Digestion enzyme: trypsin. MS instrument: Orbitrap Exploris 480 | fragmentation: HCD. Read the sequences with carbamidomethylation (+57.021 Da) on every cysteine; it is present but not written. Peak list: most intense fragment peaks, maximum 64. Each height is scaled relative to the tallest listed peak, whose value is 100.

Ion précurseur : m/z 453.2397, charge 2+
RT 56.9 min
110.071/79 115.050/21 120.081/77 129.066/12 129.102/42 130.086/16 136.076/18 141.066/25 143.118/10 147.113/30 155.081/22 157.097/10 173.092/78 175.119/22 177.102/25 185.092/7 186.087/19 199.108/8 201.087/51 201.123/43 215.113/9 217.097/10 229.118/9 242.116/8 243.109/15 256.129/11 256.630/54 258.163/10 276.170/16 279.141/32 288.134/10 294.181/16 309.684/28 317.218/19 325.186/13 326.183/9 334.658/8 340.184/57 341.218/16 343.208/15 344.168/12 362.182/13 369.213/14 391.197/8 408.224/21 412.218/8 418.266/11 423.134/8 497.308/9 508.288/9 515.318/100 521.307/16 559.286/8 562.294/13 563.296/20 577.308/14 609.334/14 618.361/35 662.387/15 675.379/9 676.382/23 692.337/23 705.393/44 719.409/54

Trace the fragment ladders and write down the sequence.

Since the precursor at m/z 453.2397 has charge 2+, its neutral mass is 904.465 Da.

y series read C-terminus first; origin at water plus a proton (19.018):
y1 147.113: +128.095 = K
y2 294.181: +147.068 = F
y3 408.224: +114.043 = N
y4 521.307: +113.083 = L/I
y5 618.361: +97.054 = P
y6 705.393: +87.032 = S
Taking the last y ion from MH+ leaves 200.08 = tentatively A + E, order unknown

Together the steps give [200.08 Da]SPLNFK, with each open stretch written as its mass. Read L as L or I.

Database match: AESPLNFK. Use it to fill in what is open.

The gap of 200.08 is AE, calculated 200.080.
The whole peptide comes to 904.465 Da, against 904.465 measured.

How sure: 0.99
Annotated peaks: 120.081 is Imm-F, 129.102 is y1-H2O, 130.086 is y1-NH3, 147.113 is y1, 173.092 is a2, 201.087 is b2, 276.170 is y2-H2O, 294.181 is y2, 309.684 is y5 2+, 325.186 is internal PLN, 391.197 is y3-NH3, 408.224 is y3, 412.218 is internal SPLN, 521.307 is y4, 618.361 is y5, 705.393 is y6